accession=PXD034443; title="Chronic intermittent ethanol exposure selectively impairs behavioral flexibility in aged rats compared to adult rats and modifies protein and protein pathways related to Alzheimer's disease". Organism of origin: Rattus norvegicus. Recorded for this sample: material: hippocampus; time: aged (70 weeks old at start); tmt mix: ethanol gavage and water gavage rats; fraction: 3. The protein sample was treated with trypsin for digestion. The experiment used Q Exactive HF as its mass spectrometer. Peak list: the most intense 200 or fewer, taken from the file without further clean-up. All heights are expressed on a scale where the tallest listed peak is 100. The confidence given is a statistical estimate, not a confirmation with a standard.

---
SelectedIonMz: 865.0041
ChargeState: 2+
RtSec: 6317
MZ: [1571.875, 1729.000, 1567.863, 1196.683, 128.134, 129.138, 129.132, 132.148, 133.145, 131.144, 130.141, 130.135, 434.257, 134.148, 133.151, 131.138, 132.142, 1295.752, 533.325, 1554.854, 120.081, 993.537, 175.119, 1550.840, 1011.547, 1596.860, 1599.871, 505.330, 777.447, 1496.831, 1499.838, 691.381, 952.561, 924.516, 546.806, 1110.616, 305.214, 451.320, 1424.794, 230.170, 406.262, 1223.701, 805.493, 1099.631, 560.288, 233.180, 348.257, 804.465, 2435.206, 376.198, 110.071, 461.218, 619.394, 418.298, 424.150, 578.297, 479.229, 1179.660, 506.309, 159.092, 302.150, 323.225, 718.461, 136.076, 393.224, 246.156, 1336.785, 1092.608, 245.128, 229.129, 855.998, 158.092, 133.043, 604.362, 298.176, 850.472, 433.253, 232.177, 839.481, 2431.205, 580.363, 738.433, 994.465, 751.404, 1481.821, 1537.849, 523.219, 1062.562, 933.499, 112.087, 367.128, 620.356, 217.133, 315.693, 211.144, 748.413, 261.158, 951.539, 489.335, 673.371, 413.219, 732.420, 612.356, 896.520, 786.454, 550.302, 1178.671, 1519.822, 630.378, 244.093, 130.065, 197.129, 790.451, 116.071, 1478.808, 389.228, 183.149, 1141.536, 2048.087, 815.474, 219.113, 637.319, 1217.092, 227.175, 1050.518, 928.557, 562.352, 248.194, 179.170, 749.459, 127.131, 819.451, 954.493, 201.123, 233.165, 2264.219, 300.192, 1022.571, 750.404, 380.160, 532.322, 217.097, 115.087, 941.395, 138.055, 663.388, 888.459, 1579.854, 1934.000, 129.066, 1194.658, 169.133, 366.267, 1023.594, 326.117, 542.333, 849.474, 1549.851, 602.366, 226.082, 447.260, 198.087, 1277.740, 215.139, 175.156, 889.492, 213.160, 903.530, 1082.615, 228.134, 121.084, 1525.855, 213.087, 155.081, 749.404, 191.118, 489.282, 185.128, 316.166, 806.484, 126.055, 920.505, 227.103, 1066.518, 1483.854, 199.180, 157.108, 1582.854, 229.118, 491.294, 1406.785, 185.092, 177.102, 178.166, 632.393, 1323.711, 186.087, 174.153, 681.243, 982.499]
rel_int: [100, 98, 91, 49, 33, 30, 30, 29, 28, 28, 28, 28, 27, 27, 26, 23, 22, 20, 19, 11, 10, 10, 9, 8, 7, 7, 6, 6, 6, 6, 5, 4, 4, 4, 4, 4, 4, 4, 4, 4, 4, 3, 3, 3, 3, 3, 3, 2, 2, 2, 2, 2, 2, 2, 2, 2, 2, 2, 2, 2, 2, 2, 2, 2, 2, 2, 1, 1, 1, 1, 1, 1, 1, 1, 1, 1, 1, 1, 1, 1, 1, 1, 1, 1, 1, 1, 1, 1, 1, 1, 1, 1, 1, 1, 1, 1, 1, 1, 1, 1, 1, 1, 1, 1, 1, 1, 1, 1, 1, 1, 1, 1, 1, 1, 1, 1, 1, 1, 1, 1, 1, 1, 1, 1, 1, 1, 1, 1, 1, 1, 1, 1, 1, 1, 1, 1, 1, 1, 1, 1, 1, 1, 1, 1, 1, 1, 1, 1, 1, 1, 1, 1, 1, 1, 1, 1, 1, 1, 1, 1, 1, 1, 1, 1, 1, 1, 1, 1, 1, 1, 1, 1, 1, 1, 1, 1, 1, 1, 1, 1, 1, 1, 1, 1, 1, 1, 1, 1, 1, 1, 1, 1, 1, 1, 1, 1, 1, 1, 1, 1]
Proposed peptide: (+304.21)-EVPFFSVLLFAR
Confidence: 99%
Modified residues: a TMTpro tag on the N-terminus | Elemental formula: C79[13C]7H130N16[15N]2O19 | Mass error: +0.1 ppm | Protein's organism: Rattus norvegicus | Residues whose order the peaks leave open: none
Annotation:
| m/z | ion |
|---|---|
| 112.087 | Imm-R-NH3 |
| 120.081 | Imm-F |
| 121.084 | Imm-F isotope |
| 127.131 | reporter ion |
| 128.134 | reporter ion |
| 129.132 | reporter ion |
| 129.138 | reporter ion |
| 130.135 | reporter ion |
| 130.141 | reporter ion |
| 131.138 | reporter ion |
| 131.144 | reporter ion |
| 132.142 | reporter ion |
| 132.148 | reporter ion |
| 133.145 | reporter ion |
| 133.151 | reporter ion |
| 134.148 | reporter ion |
| 157.108 | y1-H2O |
| 158.092 | y1-NH3 |
| 175.119 | y1 |
| 229.129 | y2-NH3 |
| 246.156 | y2 |
| 300.192 | SVL internal |
| 305.214 | intact tag |
| 376.198 | y3-NH3 |
| 393.224 | y3 |
| 406.262 | a1 |
| 434.257 | b1 |
| 447.260 | FSVL internal |
| 479.229 | PFFS internal |
| 489.282 | y4-NH3 |
| 505.330 | a2 |
| 506.309 | y4 |
| 533.325 | b2 |
| 578.297 | PFFSV internal |
| 602.366 | y5-NH3 |
| 619.394 | y5 |
| 630.378 | b3 |
| 691.381 | PFFSVL internal |
| 718.461 | y6 |
| 777.447 | b4 |
| 805.493 | y7 |
| 855.998 | precursor-H2O++ |
| 896.520 | a5 |
| 924.516 | b5 |
| 952.561 | y8 |
| 993.537 | b6-H2O |
| 1011.547 | b6 |
| 1082.615 | a7 |
| 1092.608 | b7-H2O |
| 1099.631 | y9 |
| 1110.616 | b7 |
| 1178.671 | y10-H2O |
| 1179.660 | y10-NH3 |
| 1196.683 | y10 |
| 1223.701 | b8 |
| 1277.740 | y11-H2O |
| 1295.752 | y11 |
| 1336.785 | b9 |
| 1483.854 | b10 |
| 1729.000 | precursor |